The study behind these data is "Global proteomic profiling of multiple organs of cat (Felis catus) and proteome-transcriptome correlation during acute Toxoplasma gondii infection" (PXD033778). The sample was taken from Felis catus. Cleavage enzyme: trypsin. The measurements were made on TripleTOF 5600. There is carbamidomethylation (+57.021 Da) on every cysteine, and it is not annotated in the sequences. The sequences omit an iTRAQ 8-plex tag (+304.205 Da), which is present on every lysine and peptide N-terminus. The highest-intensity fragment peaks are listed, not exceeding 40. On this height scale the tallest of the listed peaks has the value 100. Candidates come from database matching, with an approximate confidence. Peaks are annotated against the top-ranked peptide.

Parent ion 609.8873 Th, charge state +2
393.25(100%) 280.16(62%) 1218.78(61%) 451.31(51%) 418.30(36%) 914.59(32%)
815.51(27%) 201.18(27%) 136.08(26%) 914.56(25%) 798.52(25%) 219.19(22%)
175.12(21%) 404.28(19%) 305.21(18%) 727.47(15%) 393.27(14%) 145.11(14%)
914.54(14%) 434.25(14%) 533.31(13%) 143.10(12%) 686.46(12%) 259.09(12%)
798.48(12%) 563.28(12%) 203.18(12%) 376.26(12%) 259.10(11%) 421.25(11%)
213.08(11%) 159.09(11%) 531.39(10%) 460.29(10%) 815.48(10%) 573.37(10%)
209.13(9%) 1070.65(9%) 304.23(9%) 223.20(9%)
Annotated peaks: 1218.78 [precursor]; 815.51 [y7]; 175.12 [y1]; 404.28 [b1]; 533.31 [b2]; 686.46 [y6]; 798.48 [y7-NH3]; 460.29 [y4]; 573.37 [y5]
Rank 1: VEILTALR
Match confidence: 90%
Modified residues: only the fixed ones; Calculated monoisotopic mass: 1217.7650 Da; Error: -4.1 ppm; Explained intensity: 22%; Bonds covered: 5 of 7; Protein: Beta-catenin-interacting ICAT domain-containing protein (LZIC, A0ABI8A655); Protein's organism: Felis catus